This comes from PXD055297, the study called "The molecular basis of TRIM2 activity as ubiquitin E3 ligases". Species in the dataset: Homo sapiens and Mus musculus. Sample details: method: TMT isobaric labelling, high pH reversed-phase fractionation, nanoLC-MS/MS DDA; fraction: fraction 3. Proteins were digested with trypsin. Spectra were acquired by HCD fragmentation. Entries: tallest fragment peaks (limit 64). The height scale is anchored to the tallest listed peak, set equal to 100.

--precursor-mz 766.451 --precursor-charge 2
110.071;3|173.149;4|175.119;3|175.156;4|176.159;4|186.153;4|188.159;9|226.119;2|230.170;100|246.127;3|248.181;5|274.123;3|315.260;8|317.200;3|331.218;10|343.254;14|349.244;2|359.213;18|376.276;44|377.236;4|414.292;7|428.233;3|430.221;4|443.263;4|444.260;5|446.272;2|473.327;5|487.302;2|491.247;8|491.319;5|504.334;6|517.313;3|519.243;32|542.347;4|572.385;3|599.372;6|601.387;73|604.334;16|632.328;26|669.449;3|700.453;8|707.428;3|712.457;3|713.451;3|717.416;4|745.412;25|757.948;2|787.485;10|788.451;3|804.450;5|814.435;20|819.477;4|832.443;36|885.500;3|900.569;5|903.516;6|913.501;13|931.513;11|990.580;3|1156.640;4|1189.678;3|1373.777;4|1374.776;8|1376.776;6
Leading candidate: (tmt)-EC(cam)LLSVPQK(tmt)
P(correct): 0.99
Mods: a TMT 6/10/11-plex tag on the N-terminus, carbamidomethylation on C2 and a TMT 6/10/11-plex tag on K9; Explained intensity: 74%; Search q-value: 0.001; Precursor neutral mass: 1530.887 Da
Ions assigned: {"226.12": "internal-PQ", "230.17": "whole tag", "246.13": "internal-C(cam)L-CO", "274.12": "internal-C(cam)L", "331.22": "a1", "359.21": "b1", "376.28": "y1", "491.25": "a2", "504.33": "y2", "519.24": "b2", "601.39": "y3", "604.33": "a3", "632.33": "b3", "700.45": "y4", "717.42": "a4", "745.41": "b4", "787.49": "y5", "804.45": "a5", "814.44": "b5-H2O", "832.44": "b5", "900.57": "y6", "903.52": "a6", "913.50": "b6-H2O", "931.51": "b6"}